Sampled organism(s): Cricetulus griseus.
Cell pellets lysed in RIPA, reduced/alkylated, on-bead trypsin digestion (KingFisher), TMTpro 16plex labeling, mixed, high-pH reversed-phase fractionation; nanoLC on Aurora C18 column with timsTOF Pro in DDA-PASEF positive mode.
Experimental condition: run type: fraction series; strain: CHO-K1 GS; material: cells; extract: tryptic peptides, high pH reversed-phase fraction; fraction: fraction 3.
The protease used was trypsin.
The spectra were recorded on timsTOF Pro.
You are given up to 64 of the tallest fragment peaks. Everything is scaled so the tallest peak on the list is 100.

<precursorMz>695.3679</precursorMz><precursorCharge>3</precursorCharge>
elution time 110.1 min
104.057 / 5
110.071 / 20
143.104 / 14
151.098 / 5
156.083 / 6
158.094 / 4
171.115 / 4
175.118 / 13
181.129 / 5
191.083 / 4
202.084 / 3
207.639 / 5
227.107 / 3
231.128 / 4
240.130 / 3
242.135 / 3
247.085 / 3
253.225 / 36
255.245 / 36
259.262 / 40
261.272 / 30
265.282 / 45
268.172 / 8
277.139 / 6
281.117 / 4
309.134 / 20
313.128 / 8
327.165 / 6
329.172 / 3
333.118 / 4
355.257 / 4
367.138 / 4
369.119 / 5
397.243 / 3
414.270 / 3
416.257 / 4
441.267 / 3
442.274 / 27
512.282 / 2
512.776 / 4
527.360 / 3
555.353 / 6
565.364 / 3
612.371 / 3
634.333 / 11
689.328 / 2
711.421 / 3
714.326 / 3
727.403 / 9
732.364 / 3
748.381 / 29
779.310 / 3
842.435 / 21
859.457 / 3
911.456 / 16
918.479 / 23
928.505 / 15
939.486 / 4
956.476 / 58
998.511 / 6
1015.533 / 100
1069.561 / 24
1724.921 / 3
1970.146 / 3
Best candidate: (tmtpro)-HIGDDNLPGINSMLQR (high)
Modified residues: a TMTpro tag on the N-terminus; Elemental formula: C82[13C]7H147N25[15N]2O28S; Monoisotopic mass: 2083.0805 Da; Matched intensity: 47%; Bond coverage: 12 of 15; Observed mass: 2083.082 Da; Termini: one end was not made by the enzyme
Assigned peaks:
175.118	y1
416.257	y3
634.333	y5
748.381	y6
918.479	y8
1015.533	y9
442.274	b1
555.353	b2
612.371	b3
727.403	b4
842.435	b5
956.476	b6
1069.561	b7
158.094	y1-NH3
998.511	y9-NH3
527.360	a2
110.071	immonium H